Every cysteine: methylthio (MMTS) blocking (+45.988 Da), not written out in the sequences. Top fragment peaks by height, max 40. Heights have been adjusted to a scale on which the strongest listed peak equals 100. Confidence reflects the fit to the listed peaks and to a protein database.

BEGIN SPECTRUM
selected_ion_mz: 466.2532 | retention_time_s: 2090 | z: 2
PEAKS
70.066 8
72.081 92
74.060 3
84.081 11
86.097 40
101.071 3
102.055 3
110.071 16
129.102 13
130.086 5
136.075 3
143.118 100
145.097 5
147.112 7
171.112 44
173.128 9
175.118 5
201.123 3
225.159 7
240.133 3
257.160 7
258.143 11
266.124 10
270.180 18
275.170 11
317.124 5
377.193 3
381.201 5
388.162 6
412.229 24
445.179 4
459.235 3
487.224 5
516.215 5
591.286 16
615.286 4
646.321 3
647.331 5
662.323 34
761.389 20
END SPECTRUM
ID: not identified
Measured neutral mass: 930.492 Da

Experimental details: The sample was prepared from Saccharomyces cerevisiae. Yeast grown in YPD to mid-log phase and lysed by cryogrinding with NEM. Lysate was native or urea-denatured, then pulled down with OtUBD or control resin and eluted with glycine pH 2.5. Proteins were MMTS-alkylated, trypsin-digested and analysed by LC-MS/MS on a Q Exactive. Sample conditions: material: whole cell lysate, affinity pulldown eluate; medium: YPD; time: mid-exponential phase. The sample was digested using trypsin. Analysis was carried out on Q Exactive.